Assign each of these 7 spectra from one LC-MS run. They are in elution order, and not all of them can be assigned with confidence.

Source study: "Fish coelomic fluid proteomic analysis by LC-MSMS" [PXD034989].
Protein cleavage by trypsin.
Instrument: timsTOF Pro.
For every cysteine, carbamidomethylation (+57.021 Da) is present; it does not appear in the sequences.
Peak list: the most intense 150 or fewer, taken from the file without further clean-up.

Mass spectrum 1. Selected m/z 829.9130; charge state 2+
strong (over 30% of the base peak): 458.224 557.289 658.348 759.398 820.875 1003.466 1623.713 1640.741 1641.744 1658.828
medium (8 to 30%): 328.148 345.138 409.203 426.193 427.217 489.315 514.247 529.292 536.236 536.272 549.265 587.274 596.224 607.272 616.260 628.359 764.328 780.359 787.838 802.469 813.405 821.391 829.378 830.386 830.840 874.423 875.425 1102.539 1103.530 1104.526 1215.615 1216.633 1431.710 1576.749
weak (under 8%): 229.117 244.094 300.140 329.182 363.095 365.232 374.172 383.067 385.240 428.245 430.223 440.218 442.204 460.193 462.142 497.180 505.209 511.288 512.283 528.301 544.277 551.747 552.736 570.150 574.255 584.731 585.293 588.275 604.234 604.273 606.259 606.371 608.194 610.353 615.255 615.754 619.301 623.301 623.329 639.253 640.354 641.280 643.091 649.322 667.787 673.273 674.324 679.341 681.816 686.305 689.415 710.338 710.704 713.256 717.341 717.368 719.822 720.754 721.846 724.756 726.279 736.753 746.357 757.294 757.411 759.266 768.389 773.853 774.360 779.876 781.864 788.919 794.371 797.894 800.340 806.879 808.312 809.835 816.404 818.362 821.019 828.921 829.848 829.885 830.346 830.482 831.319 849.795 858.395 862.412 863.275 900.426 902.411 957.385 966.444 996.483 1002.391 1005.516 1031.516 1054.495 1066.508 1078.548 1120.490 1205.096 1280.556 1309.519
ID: VEGSALVEDTPGESLR (0.90)
Calculated mass: 1657.8159 Da; Mass error: -2.7 ppm; Share of listed intensity explained: 21%; Bond coverage: 7 of 15; Source protein: Apolipoprotein B-100-like (LOC113062824, A0A6P6LYN5); Protein positions: 1347-1362; Observed mass: 1657.811 Da
Identified fragments:
| m/z | ion |
|---|---|
| 229.117 | b2 |
| 329.182 | GSAL internal |
| 345.138 | EGSA internal |
| 426.193 | b5-H2O |
| 529.292 | a6 |
| 557.289 | b6 |
| 658.348 | y6 |
| 759.398 | y7 |
| 821.391 | prec-NH3^2+ |
| 874.423 | y8 |
| 875.425 | y8 13C |
| 900.426 | b9 |
| 1003.466 | y9 |
| 1102.539 | y10 |
| 1215.615 | y11 |

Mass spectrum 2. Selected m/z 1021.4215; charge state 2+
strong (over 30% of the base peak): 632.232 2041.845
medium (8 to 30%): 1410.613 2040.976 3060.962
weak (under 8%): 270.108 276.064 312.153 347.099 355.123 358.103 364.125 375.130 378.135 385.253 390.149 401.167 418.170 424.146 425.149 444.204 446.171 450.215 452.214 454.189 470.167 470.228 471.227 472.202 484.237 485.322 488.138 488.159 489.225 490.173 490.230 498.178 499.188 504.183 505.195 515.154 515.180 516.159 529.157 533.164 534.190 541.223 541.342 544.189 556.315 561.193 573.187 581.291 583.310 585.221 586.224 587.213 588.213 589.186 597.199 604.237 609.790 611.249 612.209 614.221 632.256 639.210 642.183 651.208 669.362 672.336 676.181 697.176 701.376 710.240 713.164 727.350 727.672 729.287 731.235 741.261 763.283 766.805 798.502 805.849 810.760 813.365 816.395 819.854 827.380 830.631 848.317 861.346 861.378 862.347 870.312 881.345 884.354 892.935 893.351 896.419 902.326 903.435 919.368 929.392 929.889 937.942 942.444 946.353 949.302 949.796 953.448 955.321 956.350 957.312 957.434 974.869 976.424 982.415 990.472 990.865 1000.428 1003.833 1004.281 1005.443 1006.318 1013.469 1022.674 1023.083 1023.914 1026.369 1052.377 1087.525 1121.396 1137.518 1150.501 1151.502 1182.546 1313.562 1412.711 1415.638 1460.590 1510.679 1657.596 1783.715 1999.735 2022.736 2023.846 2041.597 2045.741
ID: GEACDVPYCSSDCGVPLR (0.90)
Calculated mass: 2040.8339 Da; Mass error: -2.7 ppm; Share of listed intensity explained: 62%; Bond coverage: 10 of 17; Source protein: Attractin-like isoform X1 (LOC113112894, A0A6P6QM44); Protein positions: 230-247; Observed mass: 2040.828 Da
Identified fragments:
| m/z | ion |
|---|---|
| 312.153 | DVP internal |
| 375.130 | CDV internal |
| 385.253 | y3 |
| 446.171 | ACDV internal |
| 515.154 | b5-H2O |
| 516.159 | b5-H2O 13C |
| 533.164 | b5 |
| 541.342 | y5 |
| 604.237 | a6 |
| 614.221 | b6-H2O |
| 632.232 | b6 |
| 701.376 | y6 |
| 710.240 | PYCSSD internal |
| 729.287 | b7 |
| 816.395 | y7 |
| 884.354 | y15-NH3^2+ |
| 903.435 | y8 |
| 990.472 | y9 |
| 1052.377 | b9 |
| 1121.396 | b10-H2O |
| 1150.501 | y10 |
| 1151.502 | y10 13C |
| 1313.562 | y11 |
| 1410.613 | y12 |
| 1657.596 | b15 |
| 2041.845 | prec |

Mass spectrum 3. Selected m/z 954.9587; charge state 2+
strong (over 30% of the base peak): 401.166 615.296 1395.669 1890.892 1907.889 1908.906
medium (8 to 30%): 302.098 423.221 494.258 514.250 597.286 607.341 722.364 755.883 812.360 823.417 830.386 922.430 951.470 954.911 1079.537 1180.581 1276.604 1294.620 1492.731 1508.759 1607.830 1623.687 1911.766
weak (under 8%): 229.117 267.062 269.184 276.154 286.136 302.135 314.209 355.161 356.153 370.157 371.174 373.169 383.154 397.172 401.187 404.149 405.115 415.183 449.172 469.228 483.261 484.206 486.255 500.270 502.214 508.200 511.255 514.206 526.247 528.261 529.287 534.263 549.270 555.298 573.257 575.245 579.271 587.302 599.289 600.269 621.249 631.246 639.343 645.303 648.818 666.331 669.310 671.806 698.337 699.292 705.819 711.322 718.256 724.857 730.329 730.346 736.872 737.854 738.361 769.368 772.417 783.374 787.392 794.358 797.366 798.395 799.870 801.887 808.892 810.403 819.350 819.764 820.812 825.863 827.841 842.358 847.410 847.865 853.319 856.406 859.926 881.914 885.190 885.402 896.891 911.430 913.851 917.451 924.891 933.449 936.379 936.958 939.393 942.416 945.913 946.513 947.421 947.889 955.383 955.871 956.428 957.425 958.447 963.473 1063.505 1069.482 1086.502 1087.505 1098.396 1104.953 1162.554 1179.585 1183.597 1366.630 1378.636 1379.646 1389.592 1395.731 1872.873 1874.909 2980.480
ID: DGEVLTNTQQTDLAFEK (0.99)
Calculated mass: 1907.9113 Da; Mass error: -4.4 ppm; Share of listed intensity explained: 52%; Bond coverage: 13 of 16; Observed mass: 1907.903 Da
Identified fragments:
| m/z | ion |
|---|---|
| 229.117 | EV internal |
| 276.154 | y2 |
| 302.098 | b3 |
| 373.169 | a4 |
| 383.154 | b4-H2O |
| 401.166 | b4 |
| 423.221 | y3 |
| 486.255 | a5 |
| 494.258 | y4 |
| 514.250 | b5 |
| 587.302 | a6 |
| 597.286 | b6-H2O |
| 607.341 | y5 |
| 615.296 | b6 |
| 698.337 | y12^2+ |
| 711.322 | b7-H2O |
| 722.364 | y6 |
| 823.417 | y7 |
| 830.386 | b8 |
| 859.926 | y15-H2O^2+ |
| 951.470 | y8 |
| 958.447 | b9 |
| 1069.482 | b10-NH3 |
| 1079.537 | y9 |
| 1086.502 | b10 |
| 1087.505 | b10 13C |
| 1162.554 | y10-H2O |
| 1180.581 | y10 |
| 1276.604 | y11-H2O |
| 1294.620 | y11 |
| 1378.636 | y12-NH3 |
| 1395.669 | y12 |
| 1508.759 | y13 |
| 1607.830 | y14 |
| 1908.906 | prec |

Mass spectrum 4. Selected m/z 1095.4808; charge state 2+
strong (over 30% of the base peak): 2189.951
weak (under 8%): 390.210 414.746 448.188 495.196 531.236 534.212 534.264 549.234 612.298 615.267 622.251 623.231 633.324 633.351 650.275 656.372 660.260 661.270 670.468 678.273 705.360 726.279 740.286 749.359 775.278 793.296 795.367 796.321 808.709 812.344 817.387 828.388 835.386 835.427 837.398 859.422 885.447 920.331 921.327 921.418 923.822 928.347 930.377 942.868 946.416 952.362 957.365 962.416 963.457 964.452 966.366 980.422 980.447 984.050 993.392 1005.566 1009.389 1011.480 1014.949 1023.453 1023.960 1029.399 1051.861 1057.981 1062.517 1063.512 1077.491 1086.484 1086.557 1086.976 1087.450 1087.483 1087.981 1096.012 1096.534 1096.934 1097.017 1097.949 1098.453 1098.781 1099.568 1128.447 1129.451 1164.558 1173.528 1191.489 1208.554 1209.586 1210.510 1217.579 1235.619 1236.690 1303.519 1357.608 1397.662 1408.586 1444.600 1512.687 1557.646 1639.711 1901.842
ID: GSSGPYEDYATVQSDVGSWGK (0.90)
Calculated mass: 2188.9549 Da; Mass error: -3.6 ppm; Share of listed intensity explained: 67%; Bond coverage: 11 of 20; Source protein: Vitelline membrane outer layer protein 1-like (LOC113039093, A0A6P6IZP9); Protein positions: 96-116; Observed mass: 2188.947 Da
Identified fragments:
| m/z | ion |
|---|---|
| 390.210 | y3 |
| 534.264 | y5 |
| 549.234 | b6 |
| 633.324 | y6 |
| 650.275 | a7 |
| 660.260 | b7-H2O |
| 678.273 | b7 |
| 775.278 | b8-H2O |
| 793.296 | b8 |
| 817.387 | y8-H2O |
| 835.386 | y8 |
| 946.416 | y9-NH3 |
| 963.457 | y9 |
| 964.452 | y9 13C |
| 1009.389 | b10-H2O |
| 1014.949 | y19-NH3^2+ |
| 1023.453 | y19^2+ |
| 1023.960 | y19^2+ 13C |
| 1057.981 | y20-H2O^2+ |
| 1062.517 | y10 |
| 1086.484 | prec-H2O^2+ |
| 1128.447 | b11 |
| 1217.579 | y12-NH3 |
| 1397.662 | y13 |
| 1512.687 | y14 |
| 1557.646 | b15 |
| 1901.842 | y17 |
| 2189.951 | prec |

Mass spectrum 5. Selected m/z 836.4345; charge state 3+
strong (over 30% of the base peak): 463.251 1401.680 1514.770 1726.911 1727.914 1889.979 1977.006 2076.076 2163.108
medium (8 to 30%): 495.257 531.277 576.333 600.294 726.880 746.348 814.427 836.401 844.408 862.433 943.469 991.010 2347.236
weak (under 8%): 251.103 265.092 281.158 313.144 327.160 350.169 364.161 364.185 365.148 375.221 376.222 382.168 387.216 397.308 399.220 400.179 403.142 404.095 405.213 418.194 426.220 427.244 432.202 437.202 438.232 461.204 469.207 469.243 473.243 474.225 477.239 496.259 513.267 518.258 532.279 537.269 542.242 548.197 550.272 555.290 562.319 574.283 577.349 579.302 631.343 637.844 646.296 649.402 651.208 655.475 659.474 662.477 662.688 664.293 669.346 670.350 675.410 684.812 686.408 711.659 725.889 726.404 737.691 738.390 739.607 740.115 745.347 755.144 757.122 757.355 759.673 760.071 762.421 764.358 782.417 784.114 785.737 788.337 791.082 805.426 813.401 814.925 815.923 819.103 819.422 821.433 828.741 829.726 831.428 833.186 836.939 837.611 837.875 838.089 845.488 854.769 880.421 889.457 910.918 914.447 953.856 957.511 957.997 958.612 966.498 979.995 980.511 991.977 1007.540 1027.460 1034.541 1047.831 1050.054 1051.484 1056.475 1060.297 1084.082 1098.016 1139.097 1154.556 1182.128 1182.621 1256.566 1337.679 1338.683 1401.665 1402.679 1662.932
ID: GSSISVSYVIIPM[+15.9949]TLGNHM[+15.9949]IEVK (0.90)
Calculated mass: 2506.2811 Da; Mass error: +0.2 ppm; Share of listed intensity explained: 53%; Bond coverage: 12 of 22; Observed mass: 2506.282 Da
Identified fragments:
| m/z | ion |
|---|---|
| 251.103 | SY internal |
| 327.160 | b4-H2O |
| 350.169 | VSY internal |
| 375.221 | y3 |
| 376.222 | YVI internal |
| 432.202 | b5 |
| 437.202 | SVSY internal |
| 463.251 | SYVI internal |
| 513.267 | b6-H2O |
| 531.277 | b6 |
| 532.279 | b6 13C |
| 579.302 | y10^2+ |
| 600.294 | b7-H2O |
| 805.426 | y14-H2O^2+ |
| 814.427 | y14^2+ |
| 814.925 | y14^2+ 13C |
| 862.433 | b9-H2O |
| 943.469 | y8 |
| 979.995 | y17-H2O^2+ |
| 1182.128 | y21^2+ |
| 1182.621 | y21^2+ 13C |
| 1337.679 | y12-CH4SO |
| 1338.683 | y12-CH4SO 13C |
| 1401.680 | y12 |
| 1402.679 | y12 13C |
| 1514.770 | y13 |
| 1726.911 | y15 |
| 1727.914 | y15 13C |
| 1889.979 | y16 |
| 1977.006 | y17 |
| 2076.076 | y18 |
| 2163.108 | y19 |

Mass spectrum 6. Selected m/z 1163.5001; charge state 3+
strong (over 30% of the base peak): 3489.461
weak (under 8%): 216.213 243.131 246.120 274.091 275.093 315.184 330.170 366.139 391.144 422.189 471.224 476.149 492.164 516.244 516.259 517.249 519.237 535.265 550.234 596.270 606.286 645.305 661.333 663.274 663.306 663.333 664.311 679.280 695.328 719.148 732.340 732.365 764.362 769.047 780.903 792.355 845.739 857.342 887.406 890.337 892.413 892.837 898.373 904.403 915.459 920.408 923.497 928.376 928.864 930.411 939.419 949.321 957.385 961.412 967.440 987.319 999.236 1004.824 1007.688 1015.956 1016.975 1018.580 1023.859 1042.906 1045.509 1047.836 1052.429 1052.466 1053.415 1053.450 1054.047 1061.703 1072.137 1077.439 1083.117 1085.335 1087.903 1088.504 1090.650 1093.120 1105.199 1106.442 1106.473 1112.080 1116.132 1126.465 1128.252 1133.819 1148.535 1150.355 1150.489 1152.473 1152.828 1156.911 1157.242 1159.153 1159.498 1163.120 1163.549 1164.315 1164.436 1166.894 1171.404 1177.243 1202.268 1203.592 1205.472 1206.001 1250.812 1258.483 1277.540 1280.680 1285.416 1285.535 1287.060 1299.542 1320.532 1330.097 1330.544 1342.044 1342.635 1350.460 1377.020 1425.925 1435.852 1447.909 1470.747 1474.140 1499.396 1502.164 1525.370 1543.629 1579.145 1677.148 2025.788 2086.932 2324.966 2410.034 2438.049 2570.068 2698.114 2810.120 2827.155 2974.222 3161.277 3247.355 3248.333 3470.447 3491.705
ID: LESWFEQCCYGGLSHGNGQILCCAEQAWK (0.60)
Observed mass: 3487.478 Da
Identified fragments:
| m/z | ion |
|---|---|
| 243.131 | b2 |
| 330.170 | b3 |
| 516.244 | b4 |
| 645.305 | b5-H2O |
| 661.333 | y5 |
| 663.306 | b5 |
| 664.311 | b5 13C |
| 695.328 | y11-NH3^2+ |
| 732.340 | y12^2+ |
| 732.365 | y6 |
| 764.362 | a6 |
| 792.355 | b6 |
| 892.413 | y7 |
| 920.408 | b7 |
| 1052.429 | y8 |
| 2025.788 | b17 |
| 2810.120 | b24-H2O |

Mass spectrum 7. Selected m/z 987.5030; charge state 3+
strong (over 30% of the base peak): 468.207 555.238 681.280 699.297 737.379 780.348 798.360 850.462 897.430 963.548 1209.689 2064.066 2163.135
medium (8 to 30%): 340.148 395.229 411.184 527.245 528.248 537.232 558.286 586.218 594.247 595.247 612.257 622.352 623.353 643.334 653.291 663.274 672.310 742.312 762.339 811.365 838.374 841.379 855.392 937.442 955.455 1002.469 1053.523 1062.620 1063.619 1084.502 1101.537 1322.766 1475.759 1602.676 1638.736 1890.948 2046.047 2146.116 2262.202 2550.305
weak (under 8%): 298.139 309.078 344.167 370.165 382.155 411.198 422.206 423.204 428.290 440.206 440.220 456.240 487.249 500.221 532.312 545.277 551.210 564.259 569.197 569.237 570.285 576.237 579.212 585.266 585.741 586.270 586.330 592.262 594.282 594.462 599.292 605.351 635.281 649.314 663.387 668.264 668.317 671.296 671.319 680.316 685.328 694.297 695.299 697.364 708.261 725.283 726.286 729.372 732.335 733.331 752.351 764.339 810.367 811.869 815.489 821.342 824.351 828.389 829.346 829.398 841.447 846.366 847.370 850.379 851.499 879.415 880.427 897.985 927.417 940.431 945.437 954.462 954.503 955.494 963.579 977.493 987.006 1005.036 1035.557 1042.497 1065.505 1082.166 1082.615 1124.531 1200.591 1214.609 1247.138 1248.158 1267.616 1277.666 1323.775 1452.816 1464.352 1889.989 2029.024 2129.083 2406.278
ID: [-17.0265]-QIDAGSGSVVGVNNNNEIFVLIDNIFTK (0.99)
Calculated mass: 2959.4927 Da; Mass error: -1.9 ppm; Share of listed intensity explained: 64%; Bond coverage: 18 of 27; Source protein: Putative membrane protein (Q78BR1); Protein positions: 32-59; Observed mass: 2959.487 Da
Identified fragments:
| m/z | ion |
|---|---|
| 340.148 | b3 |
| 395.229 | y3 |
| 411.184 | b4 |
| 468.207 | b5 |
| 527.245 | a6 |
| 528.248 | a6 13C |
| 537.232 | b6-H2O |
| 555.238 | b6 |
| 594.247 | b7-H2O |
| 605.351 | y10^2+ |
| 612.257 | b7 |
| 622.352 | y5 |
| 623.353 | y5 13C |
| 671.296 | a8 |
| 681.280 | b8-H2O |
| 699.297 | b8 |
| 737.379 | y6 |
| 780.348 | b9-H2O |
| 798.360 | b9 |
| 850.462 | y7 |
| 879.415 | b10-H2O |
| 897.430 | b10 |
| 954.462 | b11 |
| 954.503 | y16^2+ |
| 963.548 | y8 |
| 1053.523 | b12 |
| 1062.620 | y9 |
| 1063.619 | y9 13C |
| 1209.689 | y10 |
| 1247.138 | y23^2+ |
| 1322.766 | y11 |
| 1323.775 | y11 13C |
| 1638.736 | b17 |
| 1889.989 | y16-H2O |
| 1890.948 | y16-NH3 |
| 2046.047 | y18-H2O |
| 2064.066 | y18 |
| 2146.116 | y19-NH3 |
| 2163.135 | y19 |
| 2262.202 | y20 |
| 2406.278 | y22 |
| 2550.305 | y24 |